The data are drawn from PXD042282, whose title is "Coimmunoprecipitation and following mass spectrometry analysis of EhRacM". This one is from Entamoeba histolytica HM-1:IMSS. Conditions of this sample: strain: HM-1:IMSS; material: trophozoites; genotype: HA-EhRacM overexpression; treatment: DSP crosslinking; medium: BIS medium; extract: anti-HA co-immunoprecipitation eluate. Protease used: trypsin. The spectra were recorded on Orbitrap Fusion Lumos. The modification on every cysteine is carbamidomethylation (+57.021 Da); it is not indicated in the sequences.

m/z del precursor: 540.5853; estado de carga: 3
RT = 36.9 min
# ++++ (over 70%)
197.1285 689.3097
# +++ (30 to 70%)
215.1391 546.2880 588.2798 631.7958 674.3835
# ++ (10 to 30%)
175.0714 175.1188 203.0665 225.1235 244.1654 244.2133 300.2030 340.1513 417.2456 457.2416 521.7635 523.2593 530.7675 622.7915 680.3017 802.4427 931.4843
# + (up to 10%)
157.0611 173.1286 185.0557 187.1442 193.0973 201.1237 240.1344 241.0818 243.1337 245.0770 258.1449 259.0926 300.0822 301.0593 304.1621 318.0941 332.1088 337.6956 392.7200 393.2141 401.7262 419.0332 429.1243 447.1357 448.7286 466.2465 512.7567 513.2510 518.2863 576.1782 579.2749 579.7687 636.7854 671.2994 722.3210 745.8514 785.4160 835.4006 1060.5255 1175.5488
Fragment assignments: 175.1188 (y1 +R), 304.1621 (y2 +E), 417.2456 (y3 +L), 546.2880 (y4 +E), 674.3835 (y5 +K), 337.6956 (y5++), 802.4427 (y6 +Q), 401.7262 (y6++), 931.4843 (y7 +E), 466.2465 (y7++), 1060.5255 (y8 +E), 530.7675 (y8++), 1175.5488 (y9 +D), 588.2798 (y9++), 631.7958 (y10++ +S), 689.3097 (y11++ +D), 745.8514 (y12++ +L), 243.1337 (b2 +EL), 785.4160 (y6-NH3), 392.7200 (y6-H2O++), 393.2141 (y6-NH3++), 457.2416 (y7-H2O++), 521.7635 (y8-H2O++), 579.2749 (y9-H2O++), 579.7687 (y9-NH3++), 622.7915 (y10-H2O++), 680.3017 (y11-H2O++), 225.1235 (b2-H2O), 340.1513 (b3-H2O), 215.1391 (a2), 175.0714 (int(DS-CO)), 185.0557 (int(DS-H2O)), 203.0665 (int(DS)), 240.1344 (int(KE-H2O)), 241.0818 (int(EE-H2O)), 245.0770 (int(DE)), 258.1449 (int(KE)), 259.0926 (int(EE)), 300.0822 (int(DSD-H2O)), 318.0941 (int(DSD)), 332.1088 (int(SDE)), 447.1357 (int(DSDE))
Match: ELDSDEEQKELER - 99%
Mods: none | Chemical formula: C65H106N18O30 | Calculated monoisotopic mass: 1618.7322 Da | Share of listed intensity explained: 74% | Backbone bonds with an ion: 12 of 12